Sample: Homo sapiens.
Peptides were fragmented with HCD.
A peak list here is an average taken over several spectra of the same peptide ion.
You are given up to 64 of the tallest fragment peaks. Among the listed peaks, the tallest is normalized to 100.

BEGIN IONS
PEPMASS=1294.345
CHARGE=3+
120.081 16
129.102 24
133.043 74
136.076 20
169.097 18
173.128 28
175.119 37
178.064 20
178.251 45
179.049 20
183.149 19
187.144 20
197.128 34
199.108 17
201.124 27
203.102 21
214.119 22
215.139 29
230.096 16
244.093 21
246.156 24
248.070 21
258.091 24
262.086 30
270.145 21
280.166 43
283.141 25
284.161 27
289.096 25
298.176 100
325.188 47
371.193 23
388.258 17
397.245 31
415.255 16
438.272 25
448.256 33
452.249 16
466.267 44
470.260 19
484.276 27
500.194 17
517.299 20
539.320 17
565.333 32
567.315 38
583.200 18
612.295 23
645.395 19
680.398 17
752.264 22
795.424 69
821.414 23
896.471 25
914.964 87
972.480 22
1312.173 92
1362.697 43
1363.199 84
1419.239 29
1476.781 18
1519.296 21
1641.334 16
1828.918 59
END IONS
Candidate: ITTVSVNESLLTPLNLEIDPNAQC[Carbamidomethyl]VKQEEKEQIK
Match probability: 0.90
PTMs: carbamidomethylation on C24
Chemical formula: C167H282N44O59S
Monoisotopic mass: 3880.0139 Da
Backbone bonds with an ion: 11 of 33
Residues the ladder does not order: I1-T2, T3-V4, S5-E8, S9-L10, P13-I18, P20-E29, Q32-K34
Fragment matches:
388.258	y3
517.299	y4
645.395	y5
1828.918	y15
914.964	y15++
972.480	y16++
1312.173	y22++
1362.697	y23++
1419.239	y24++
1519.296	y26++
215.139	b2
415.255	b4
129.102	y1-H2O
197.128	b2-H2O
298.176	b3-H2O
397.245	b4-H2O
484.276	b5-H2O
187.144	a2
283.141	internal-PNA
325.188	internal-PLN
371.193	internal-EQI
438.272	internal-PLNL
470.260	internal-LNLE
567.315	internal-PLNLE
680.398	internal-PLNLEI
133.043	C(cam) immonium
1363.199	y23++ 13C